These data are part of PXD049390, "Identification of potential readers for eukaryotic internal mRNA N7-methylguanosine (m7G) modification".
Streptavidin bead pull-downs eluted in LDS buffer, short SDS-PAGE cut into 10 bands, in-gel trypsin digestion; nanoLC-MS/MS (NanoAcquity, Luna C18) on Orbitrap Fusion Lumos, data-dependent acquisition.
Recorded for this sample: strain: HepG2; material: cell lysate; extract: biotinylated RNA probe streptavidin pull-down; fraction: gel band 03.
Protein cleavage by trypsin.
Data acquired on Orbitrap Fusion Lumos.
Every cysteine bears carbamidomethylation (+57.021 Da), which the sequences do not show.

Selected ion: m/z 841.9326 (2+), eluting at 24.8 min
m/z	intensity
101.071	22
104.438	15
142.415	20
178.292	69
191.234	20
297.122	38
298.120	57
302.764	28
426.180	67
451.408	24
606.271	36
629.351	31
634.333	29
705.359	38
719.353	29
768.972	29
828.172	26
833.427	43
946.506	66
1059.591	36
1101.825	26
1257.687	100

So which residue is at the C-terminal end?
Lysine, K.

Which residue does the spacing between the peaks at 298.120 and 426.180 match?
gap=128.060; residue=glutamine (Q); residue mass=128.059

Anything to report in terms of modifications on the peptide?
Yes, this peptide has cyclisation to pyroglutamate on the N-terminus.

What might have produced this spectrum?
{"[-17.0265]-QWQPTLLQAMQVEK": 0.99}

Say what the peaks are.
1257.687 (y11); 426.180 (b3); 946.506 (y8); 298.120 (b2); 833.427 (y7); 705.359 (y6); 1059.591 (y9); 606.271 (b5-H2O); 629.351 (y11^2); 634.333 (y5); 719.353 (b6-H2O); 101.071 (Q immonium)

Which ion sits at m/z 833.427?
m/z 833.427 is y7: the last 7 residues (QAMQVEK), charge 1+.